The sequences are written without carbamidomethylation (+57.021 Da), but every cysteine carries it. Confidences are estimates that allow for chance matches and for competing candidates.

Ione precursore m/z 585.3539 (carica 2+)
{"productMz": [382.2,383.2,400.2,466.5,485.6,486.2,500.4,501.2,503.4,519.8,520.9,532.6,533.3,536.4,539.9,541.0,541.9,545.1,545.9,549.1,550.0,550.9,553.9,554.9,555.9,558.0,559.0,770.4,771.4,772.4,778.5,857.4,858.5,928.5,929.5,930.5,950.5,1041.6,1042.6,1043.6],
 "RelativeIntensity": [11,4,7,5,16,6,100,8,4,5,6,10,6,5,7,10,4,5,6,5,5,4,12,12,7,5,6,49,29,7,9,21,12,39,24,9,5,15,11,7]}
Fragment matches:
m/z 382.2: b(4)-H2O+
m/z 400.2: b(4)+
m/z 770.4: y(7)+
m/z 771.4: y(7)+ M+1
m/z 857.4: y(8)+
m/z 858.5: y(8)+ M+1
m/z 928.5: y(9)+
m/z 929.5: y(9)+ M+1
m/z 1041.6: y(10)+
m/z 1042.6: y(10)+ M+1
Ranked matches:
1) KLASPVTLNAR, 85%
Elemental formula: C51H92N16O15
Calculated monoisotopic mass: 1168.6928 Da
Precursor mass error: +0.4 ppm
Share of listed intensity explained: 42%
Bond coverage: 4 of 10
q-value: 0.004
Residues the ladder does not order: P5-R11

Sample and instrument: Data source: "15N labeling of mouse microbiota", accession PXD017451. Stool protein extracted with SDS/urea buffer; day 0 light sample spiked 1:1 into each 15N-labelled sample; in-solution trypsin digestion; LC-MS/MS on LTQ Orbitrap Elite. Sample conditions: organism: Mus musculus gut microbiota; material: stool; treatment: 15N-labelled diet; mixture: labelled sample plus unlabelled day 0 reference. Digested with trypsin. Acquisition: CID on LTQ Orbitrap Elite. The fragment scans are low resolution (about ±0.5 m/z).